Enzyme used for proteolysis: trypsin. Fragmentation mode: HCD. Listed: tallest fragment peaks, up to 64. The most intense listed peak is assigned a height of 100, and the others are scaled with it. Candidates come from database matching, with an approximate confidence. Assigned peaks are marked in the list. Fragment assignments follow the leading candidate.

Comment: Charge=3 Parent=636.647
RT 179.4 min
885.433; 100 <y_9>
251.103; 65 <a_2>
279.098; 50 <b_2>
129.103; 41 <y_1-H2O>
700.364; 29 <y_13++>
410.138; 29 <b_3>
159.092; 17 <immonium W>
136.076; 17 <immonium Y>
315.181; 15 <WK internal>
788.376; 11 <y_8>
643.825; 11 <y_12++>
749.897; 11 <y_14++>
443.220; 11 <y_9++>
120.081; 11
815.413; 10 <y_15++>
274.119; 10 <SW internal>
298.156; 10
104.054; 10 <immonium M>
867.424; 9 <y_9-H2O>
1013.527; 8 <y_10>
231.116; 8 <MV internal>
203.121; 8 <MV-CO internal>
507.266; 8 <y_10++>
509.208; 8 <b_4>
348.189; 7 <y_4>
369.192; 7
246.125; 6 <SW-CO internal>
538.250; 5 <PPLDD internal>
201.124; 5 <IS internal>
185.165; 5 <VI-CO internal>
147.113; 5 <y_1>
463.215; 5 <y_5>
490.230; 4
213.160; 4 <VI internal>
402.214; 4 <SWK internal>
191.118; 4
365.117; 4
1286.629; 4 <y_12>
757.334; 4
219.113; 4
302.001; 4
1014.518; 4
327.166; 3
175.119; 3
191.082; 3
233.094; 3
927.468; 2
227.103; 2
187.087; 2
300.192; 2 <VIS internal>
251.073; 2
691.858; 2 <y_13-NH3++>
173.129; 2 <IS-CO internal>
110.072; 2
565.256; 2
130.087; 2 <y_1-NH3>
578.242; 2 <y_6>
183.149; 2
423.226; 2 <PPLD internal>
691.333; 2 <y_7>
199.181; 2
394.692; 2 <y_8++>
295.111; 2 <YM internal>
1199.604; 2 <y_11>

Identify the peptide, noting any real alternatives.
#1 DYMVISWKPPLDDGGSK (near certain)

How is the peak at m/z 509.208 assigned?
At m/z 509.208: b_4, corresponding to the first 4 residues (DYMV), charge 1+.

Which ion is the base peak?
mz=885.433; ion=y_9; description=the last 9 residues (PPLDDGGSK), charge 1+

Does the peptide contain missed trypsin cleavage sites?
Zero missed sites.

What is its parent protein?
Titin (TTN, Q8WZ42), residues 17854 to 17870.